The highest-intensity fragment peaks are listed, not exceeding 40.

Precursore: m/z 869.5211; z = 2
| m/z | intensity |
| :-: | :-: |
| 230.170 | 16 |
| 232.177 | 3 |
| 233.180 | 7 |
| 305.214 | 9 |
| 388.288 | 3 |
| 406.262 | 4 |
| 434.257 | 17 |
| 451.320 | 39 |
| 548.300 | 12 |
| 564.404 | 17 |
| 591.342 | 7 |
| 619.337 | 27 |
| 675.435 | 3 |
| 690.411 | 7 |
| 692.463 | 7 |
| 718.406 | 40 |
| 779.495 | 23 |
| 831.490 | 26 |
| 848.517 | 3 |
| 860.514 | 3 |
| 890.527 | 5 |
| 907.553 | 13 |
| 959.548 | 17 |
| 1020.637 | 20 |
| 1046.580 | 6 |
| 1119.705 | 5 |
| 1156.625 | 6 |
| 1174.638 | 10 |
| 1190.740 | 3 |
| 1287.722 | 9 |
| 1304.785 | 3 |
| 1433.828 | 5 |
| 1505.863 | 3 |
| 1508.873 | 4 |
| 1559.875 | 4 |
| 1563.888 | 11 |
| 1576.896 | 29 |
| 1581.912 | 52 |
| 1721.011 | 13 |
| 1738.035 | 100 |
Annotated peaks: 451.320 is y1+ +K[TMTpro]; 564.404 is y2+ +I; 692.463 is y3+ +Q; 779.495 is y4+ +S; 907.553 is y5+ +Q; 1020.637 is y6+ +L; 1119.705 is y7+ +V; 1190.740 is y8+ +A; 1304.785 is y9+ +N; 434.257 is b1+ +[TMTpro]-E; 548.300 is b2+ +N; 619.337 is b3+ +A; 718.406 is b4+ +V; 831.490 is b5+ +L; 959.548 is b6+ +Q; 1046.580 is b7+ +S; 1174.638 is b8+ +Q; 1287.722 is b9+ +I; 675.435 is y3-NH3+; 890.527 is y5-NH3+; 1156.625 is b8-H2O+; 406.262 is a1+; 591.342 is a3+; 690.411 is a4+; 860.514 is precursor-H2O++; 1738.035 is precursor+; 305.214 is tag ion
Interpretation: [TMTpro]-ENAVLQSQIK[TMTpro] - 99%
Modified residues: a TMTpro tag on the N-terminus and a TMTpro tag on K10 | Formula: C64[13C]14H134N16[15N]4O23 | Precursor mass error: -0.3 ppm | Bonds covered: 9 of 9 | Protein: Nebulette isoform X1 (NEBL, A0A9F2NVJ8) | Position in protein: 327-336

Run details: Sample origin: Python bivittatus. Sample details: material: heart ventricle tissue; mixed: pooled feeding timepoints (TMT multiplex). Proteolysis was carried out with trypsin. Instrument of acquisition: Q Exactive HF-X. Fragments with a clear isotope pattern were recalculated as singly charged ions.